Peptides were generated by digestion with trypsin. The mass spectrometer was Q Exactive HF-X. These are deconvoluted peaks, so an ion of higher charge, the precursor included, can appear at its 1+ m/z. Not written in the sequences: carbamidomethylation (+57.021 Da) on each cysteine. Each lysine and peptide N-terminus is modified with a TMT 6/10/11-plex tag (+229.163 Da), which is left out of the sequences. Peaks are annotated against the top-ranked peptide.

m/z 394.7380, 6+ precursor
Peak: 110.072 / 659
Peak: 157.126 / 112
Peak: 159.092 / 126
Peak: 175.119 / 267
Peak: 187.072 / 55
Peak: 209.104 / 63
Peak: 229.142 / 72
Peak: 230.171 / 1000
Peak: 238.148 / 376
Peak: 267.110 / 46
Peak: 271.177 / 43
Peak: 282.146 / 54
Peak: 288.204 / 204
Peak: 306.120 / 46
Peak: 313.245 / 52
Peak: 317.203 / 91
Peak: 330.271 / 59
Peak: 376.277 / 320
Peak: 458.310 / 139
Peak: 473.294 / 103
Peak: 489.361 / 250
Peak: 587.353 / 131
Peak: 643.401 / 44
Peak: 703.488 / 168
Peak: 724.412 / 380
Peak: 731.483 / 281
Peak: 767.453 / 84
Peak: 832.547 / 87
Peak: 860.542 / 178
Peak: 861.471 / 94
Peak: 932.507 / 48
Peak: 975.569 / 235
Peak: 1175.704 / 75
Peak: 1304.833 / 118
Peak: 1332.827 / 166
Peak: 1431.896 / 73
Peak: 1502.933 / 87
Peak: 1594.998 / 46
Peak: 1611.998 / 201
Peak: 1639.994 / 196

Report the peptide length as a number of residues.
It contains 14 residues.

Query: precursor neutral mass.
2362.384 Da. Working: subtract the proton mass 1.00728 from the m/z, then multiply by 6.

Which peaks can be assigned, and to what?
- H immonium, 110.072
- W immonium, 159.092
- y_1, 175.119
- internal EG, 187.072
- internal AH, 209.104
- tag ion, 230.171
- internal HE, 267.110
- y_2-NH3, 271.177
- y_2, 288.204
- b_1, 317.203
- y_4, 458.310
- internal KD, 473.294
- y_5, 587.353
- internal DKVA, 643.401
- y_6, 724.412
- a_3, 832.547
- b_3, 860.542
- y_7, 861.471
- y_8, 932.507
- b_4, 975.569
- a_5, 1304.833
- b_5, 1332.827
- b_6, 1431.896
- b_7, 1502.933
- a_8, 1611.998
- b_8, 1639.994

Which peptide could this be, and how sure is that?
SWKDKVAHHEGLIR, 0.99

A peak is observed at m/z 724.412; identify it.
Peak at m/z 724.412, assigned y_6: the last 6 residues (HEGLIR), charge 1+.